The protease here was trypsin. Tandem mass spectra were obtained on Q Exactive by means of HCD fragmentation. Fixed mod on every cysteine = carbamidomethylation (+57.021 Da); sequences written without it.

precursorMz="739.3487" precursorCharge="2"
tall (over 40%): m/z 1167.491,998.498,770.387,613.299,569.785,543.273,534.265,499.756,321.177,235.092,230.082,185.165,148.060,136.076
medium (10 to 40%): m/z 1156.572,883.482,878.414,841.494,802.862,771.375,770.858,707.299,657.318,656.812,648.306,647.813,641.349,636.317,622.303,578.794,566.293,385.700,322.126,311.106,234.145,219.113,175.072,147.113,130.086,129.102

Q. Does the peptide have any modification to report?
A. No, nothing to report.

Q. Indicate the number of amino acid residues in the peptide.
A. It contains 13 residues.

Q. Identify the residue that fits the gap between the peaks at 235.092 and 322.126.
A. A residue mass of 87.032, that of serine (S), matches the observed gap of 87.034.

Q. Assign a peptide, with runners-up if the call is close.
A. FRISHELDSASSE - 99%

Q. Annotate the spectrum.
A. 148.060 (y1) | 175.072 (SS internal) | 235.092 (y2) | 322.126 (y3) | 385.700 (b6++) | 499.756 (b8++) | 534.265 (b9-H2O++) | 543.273 (b9++) | 569.785 (b10-H2O++) | 578.794 (b10++) | 613.299 (b11-H2O++) | 622.303 (b11++) | 641.349 (b5) | 656.812 (b12-H2O++) | 657.318 (b12-NH3++) | 770.387 (b6) | 883.482 (b7) | 998.498 (b8) | 1156.572 (b10)

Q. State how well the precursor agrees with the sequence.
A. -1.1 ppm, based on a calculated m/z of 739.3495.

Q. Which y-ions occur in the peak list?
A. y1, y2 and y3.